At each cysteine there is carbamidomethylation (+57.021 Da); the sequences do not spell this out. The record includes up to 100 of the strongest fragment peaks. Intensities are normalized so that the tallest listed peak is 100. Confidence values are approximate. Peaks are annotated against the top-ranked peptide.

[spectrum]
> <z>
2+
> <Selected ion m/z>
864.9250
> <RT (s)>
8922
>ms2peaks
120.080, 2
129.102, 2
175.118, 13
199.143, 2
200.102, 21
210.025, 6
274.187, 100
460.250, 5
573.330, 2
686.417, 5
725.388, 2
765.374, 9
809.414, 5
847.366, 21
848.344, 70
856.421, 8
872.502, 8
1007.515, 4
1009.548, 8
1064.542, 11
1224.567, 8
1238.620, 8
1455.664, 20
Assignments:
175.118: y1
274.187: y2
460.250: y4
573.330: y5
686.417: y6
872.502: y7
1009.548: y8
1238.620: y10
765.374: y12++
200.102: b2
1455.664: b12
Candidate: AQYQNDHWLLADVR (very high)
Mass error: -1.5 ppm; Share of listed intensity explained: 58%; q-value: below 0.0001; From protein: LPS export ABC transporter permease LptG (PP_0983, Q88P70); Position in protein: 191-204; Taxon: Pseudomonas putida; Measured neutral mass: 1727.835 Da; Order not fixed by the main ion series: A1-Q2, Y3-Q4, N5-D6, A11-D12

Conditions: Source organism: Pseudomonas putida KT2440. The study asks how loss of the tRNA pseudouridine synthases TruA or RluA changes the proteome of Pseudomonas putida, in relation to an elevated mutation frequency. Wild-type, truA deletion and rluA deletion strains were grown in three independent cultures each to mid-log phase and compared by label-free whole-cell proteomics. The sample: strain: PaW85 (KT2440 isogenic); material: whole cells; genotype: rluA deletion; medium: M9 glucose + casamino acids; time: mid-log phase. Digestion: trypsin. Spectrometer: LTQ Orbitrap XL.